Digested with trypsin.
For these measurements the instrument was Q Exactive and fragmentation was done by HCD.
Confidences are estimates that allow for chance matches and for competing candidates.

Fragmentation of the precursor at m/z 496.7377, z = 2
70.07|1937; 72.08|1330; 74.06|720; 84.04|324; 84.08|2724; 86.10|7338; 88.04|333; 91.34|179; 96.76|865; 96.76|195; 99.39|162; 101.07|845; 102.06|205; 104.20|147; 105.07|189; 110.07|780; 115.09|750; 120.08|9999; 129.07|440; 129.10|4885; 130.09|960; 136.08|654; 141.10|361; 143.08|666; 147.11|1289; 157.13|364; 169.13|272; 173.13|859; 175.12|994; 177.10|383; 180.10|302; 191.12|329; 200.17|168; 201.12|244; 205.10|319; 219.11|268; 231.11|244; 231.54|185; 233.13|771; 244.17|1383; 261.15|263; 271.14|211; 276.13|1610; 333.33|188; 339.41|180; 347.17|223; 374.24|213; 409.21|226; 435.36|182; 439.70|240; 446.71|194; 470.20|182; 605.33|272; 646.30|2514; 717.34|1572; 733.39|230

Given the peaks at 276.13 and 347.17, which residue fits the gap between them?
The match is alanine (A): gap 71.04, residue mass 71.04.

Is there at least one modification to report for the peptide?
None to report.

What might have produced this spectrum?
AGFAGEDTPK
Conf.: 98%

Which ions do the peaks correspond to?
120.08 is imm F, 129.10 is y1-H2O, 84.08 is imm K-NH3, 646.30 is y6, 70.07 is imm P, 276.13 is b3, 717.34 is y7, 244.17 is y2, 147.11 is y1, 130.09 is y1-NH3, 101.07 is a2, 74.06 is imm T, 129.07 is b2, 177.10 is internal-GF-CO, 88.04 is imm D, 191.12 is internal-FA-CO, 84.04 is imm E-H2O, 205.10 is internal-GF, 219.11 is internal-FA, 347.17 is b4, 102.06 is imm E